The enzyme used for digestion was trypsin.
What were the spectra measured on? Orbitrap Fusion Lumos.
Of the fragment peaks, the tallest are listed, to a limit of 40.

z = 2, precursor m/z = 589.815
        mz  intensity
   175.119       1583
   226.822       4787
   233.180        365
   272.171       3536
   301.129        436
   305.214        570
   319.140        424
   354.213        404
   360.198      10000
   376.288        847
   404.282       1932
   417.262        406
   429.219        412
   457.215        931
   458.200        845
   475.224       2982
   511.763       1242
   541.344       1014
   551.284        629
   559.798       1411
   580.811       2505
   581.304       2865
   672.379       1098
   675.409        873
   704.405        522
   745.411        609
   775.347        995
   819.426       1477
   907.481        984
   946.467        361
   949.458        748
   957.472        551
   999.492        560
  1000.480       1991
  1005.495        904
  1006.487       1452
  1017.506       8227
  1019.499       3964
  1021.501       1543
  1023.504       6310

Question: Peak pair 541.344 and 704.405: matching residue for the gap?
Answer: The spacing comes out at 163.061. That corresponds to tyrosine (Y), residue mass 163.063.

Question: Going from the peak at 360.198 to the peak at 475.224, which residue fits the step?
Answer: gap=115.026; residue=asparagine (N) with deamidation; residue mass=115.027

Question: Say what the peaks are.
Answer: 175.119 (y1 +R), 360.198 (y3 +GQ), 475.224 (y4 +N[Deamidated]), 775.347 (y6 +HY), 404.282 (b1 +[TMTpro]-V), 541.344 (b2 +H), 704.405 (b3 +Y), 819.426 (b4 +N[Deamidated]), 457.215 (y4-H2O), 458.200 (y4-NH3), 376.288 (a1), 580.811 (parent-H2O++), 581.304 (parent-NH3++), 305.214 (cleaved tag)

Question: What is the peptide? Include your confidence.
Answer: [TMTpro]-VHYN[Deamidated]GQR (high, 98%)

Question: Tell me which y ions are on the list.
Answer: y1, y3, y4 and y6.

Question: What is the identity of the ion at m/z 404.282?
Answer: The ion at m/z 404.282 is b1, corresponding to the first residue (V), charge 1+.